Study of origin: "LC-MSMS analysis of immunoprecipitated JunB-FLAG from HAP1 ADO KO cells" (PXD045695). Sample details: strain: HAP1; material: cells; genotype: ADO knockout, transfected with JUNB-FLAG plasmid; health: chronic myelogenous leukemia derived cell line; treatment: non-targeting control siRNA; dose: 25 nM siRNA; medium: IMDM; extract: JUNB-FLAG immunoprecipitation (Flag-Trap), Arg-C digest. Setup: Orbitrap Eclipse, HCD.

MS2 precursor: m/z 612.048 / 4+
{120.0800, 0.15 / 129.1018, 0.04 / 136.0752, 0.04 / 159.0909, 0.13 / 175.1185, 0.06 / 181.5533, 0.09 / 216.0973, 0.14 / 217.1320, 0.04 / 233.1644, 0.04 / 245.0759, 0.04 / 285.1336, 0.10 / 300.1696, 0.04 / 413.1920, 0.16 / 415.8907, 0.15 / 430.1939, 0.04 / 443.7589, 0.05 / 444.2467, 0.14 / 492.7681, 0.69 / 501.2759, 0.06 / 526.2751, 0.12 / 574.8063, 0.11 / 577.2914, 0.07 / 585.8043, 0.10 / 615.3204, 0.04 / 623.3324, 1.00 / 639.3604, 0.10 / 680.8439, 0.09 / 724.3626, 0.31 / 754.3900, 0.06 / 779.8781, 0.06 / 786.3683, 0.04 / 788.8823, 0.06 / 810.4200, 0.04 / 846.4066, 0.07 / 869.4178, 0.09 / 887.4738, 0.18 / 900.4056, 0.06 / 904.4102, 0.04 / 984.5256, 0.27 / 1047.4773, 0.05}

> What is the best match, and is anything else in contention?
FHQLLDDESDPFDILREAER
Posterior probability: 99%
Runners-up: n/a

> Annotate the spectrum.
{"y10(2+)": 623.3324, "y12(2+)": 724.3626, "b3": 413.1920, "Imm-F": 120.0800, "y10(3+)": 415.8907, "b4": 526.2751, "y9(2+)": 574.8063, "b5": 639.3604, "b2": 285.1336, "y11(2+)": 680.8439, "b7": 869.4178, "y14(2+)": 846.4066, "y13(2+)": 788.8823, "b6": 754.3900, "y1": 175.1185, "y8(2+)": 501.2759, "y13-H2O(2+)": 779.8781, "y7(2+)": 443.7589, "int(DE)": 245.0759}

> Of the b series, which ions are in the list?
b2, b3, b4, b5, b6 and b7.

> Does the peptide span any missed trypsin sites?
The sequence shows 1: after R16.